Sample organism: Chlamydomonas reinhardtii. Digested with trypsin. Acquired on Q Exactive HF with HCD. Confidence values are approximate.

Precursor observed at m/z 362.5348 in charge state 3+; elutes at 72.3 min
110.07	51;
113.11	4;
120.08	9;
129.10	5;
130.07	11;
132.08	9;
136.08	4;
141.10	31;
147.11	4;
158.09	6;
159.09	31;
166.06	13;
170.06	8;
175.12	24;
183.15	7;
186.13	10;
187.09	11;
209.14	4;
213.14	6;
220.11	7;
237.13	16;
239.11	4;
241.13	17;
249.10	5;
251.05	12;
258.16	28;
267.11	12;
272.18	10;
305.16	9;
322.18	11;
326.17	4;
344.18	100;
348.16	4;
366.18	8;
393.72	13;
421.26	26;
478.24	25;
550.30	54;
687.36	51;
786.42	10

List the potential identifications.
LWVHEVFR
Probability correct: 0.99

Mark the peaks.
{"175.12": "y1", "322.18": "y2", "421.26": "y3", "550.30": "y4", "687.36": "y5", "344.18": "y5++", "786.42": "y6", "393.72": "y6++", "158.09": "y1-NH3", "305.16": "y2-NH3", "478.24": "y7-NH3++", "272.18": "a2", "209.14": "internal VH-CO", "237.13": "internal VH", "239.11": "internal HE-CO", "249.10": "internal HE-H2O", "267.11": "internal HE", "348.16": "internal VHE-H2O", "366.18": "internal VHE", "110.07": "immonium H", "120.08": "immonium F", "159.09": "immonium W"}

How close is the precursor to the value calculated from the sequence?
A theoretical m/z of 362.5345 puts the error at +0.7 ppm.